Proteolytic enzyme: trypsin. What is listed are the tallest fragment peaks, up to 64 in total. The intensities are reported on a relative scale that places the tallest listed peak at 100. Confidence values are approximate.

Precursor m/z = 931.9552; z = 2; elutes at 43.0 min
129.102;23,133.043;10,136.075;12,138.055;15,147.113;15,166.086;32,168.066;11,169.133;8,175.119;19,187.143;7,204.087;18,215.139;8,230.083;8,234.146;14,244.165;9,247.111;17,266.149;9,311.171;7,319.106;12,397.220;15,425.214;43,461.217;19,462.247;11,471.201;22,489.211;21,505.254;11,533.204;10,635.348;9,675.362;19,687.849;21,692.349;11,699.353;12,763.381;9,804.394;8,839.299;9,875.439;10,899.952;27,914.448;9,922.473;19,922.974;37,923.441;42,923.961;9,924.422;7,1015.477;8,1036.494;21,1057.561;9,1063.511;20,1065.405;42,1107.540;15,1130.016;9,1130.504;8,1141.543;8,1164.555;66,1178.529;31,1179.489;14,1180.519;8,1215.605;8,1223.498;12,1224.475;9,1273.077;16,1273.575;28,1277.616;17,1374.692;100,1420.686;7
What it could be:
  GLGGGM[Oxidation]PIGAIC[Carbamidomethyl]ATEEVSK, very high
Modified residues: oxidation on M6 and carbamidomethylation on C12 | Molecular formula: C77H131N21O28S2 | Theoretical neutral mass: 1861.8914 Da | Explained intensity: 48% | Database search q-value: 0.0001 | Neutral mass: 1861.896 Da
Explained peaks:
- 129.102: y1-H2O
- 133.043: imm(C(cam))
- 147.113: y1
- 234.146: y2
- 319.106: internal-GGGM[Oxidation]
- 425.214: b6-CH4SO
- 461.217: a6
- 462.247: y4
- 471.201: b6-H2O
- 489.211: b6
- 635.348: b8-CH4SO
- 687.849: y13++
- 692.349: y6
- 699.353: b8
- 763.381: y7
- 899.952: precursor-CH4SO++
- 922.473: b11-H2O
- 923.441: precursor-NH3++
- 1036.494: y9
- 1107.540: y10
- 1164.555: y11
- 1374.692: y13